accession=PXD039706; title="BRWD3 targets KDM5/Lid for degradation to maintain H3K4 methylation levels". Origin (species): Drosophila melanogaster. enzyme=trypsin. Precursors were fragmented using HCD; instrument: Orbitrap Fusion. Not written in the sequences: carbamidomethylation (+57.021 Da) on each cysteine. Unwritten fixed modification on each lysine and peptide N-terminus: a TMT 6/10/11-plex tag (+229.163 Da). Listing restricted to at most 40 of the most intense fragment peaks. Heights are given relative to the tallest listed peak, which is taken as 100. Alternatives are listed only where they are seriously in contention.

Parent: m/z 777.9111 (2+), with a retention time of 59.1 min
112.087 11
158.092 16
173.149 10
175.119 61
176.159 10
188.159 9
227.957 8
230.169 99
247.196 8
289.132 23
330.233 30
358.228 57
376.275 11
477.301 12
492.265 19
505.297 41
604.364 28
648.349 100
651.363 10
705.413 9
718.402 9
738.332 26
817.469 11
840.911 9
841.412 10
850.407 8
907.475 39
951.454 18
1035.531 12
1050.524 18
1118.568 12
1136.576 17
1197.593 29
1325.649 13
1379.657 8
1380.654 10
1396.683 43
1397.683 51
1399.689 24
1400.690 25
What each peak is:
112.087  imm. R-NH3
158.092  y1-NH3
175.119  y1
230.169  tag ion
289.132  y2-NH3
330.233  a1
358.228  b1
477.301  a2
505.297  b2
604.364  b3
648.349  y6
705.413  b4
850.407  y8
907.475  b6
951.454  y9
1035.531  b8
1050.524  y10
1118.568  b9-H2O
1136.576  b9
1197.593  y11
Peptide: QFVTSDAGTIMR, 0.99
Modifications: only the fixed ones | Calculated monoisotopic mass: 1553.8075 Da | Matched intensity: 66% | Backbone bonds with an ion: 8 of 11 | Protein match: T-complex protein 1 subunit theta (CCT8, Q7K3J0) | Precursor neutral mass: 1553.808 Da